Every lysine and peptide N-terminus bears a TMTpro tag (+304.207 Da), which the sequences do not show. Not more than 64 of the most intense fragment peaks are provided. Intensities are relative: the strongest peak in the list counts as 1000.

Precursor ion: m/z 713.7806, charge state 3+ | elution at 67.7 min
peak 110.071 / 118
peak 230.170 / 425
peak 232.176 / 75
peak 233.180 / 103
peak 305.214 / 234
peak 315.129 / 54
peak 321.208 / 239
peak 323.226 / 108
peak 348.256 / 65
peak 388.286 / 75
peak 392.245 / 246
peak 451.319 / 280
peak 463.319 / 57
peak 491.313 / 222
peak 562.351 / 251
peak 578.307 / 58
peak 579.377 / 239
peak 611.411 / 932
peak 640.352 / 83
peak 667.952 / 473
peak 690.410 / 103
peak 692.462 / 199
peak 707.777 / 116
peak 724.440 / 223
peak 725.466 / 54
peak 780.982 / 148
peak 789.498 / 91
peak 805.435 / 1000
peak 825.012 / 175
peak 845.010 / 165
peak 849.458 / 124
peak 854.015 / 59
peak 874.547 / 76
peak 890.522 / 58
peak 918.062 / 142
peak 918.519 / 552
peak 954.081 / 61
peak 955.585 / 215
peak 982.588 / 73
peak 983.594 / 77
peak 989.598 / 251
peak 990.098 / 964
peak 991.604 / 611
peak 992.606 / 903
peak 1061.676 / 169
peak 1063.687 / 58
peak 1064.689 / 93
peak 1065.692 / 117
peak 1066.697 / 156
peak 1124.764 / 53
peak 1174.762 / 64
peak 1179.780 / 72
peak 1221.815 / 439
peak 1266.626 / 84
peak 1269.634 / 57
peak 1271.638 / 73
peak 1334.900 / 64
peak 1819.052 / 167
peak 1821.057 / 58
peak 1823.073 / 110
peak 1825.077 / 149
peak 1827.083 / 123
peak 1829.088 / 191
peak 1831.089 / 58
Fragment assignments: 305.214 -> whole tag, 315.129 -> AQD internal, 392.245 -> b1, 451.319 -> y1, 463.319 -> a2, 491.313 -> b2, 562.351 -> b3, 579.377 -> y2, 611.411 -> y5(2+), 667.952 -> y6(2+), 690.410 -> b4, 692.462 -> y3, 707.777 -> p-18(3+), 724.440 -> b8(2+), 725.466 -> y7(2+), 780.982 -> b9(2+), 789.498 -> y8(2+), 805.435 -> b5, 825.012 -> y9(2+), 845.010 -> b10(2+), 874.547 -> y10(2+), 890.522 -> a6, 918.519 -> b6, 1124.764 -> y4, 1221.815 -> y5, 1334.900 -> y6
Suggested sequence: SVAQDIPKLQK
Est. probability: 0.99
PTMs: only the fixed ones
Precursor mass error: -2.1 ppm
Bond coverage: 10 of 10
Protein: Dual specificity protein phosphatase 3 (DUSP3, P51452)
Species: Homo sapiens
Observed mass: 2138.320 Da
Residues whose order the peaks leave open: none

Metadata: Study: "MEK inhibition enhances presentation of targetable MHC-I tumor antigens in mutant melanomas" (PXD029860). Sample organism: Homo sapiens. The study asks how MEK inhibition changes the repertoire of MHC-I-presented peptides in NRAS or BRAF mutant melanoma cell lines. Quantitative immunopeptidomics, with ubiquitination and protein expression profiling, compared MEK inhibitor-treated cells with controls to find upregulated tumor antigens that can then be targeted with pMHC-specific T cell engagers and antibody drug conjugates. Protease for the digest: trypsin. The spectra come from Orbitrap Exploris 480, and fragmentation was by HCD.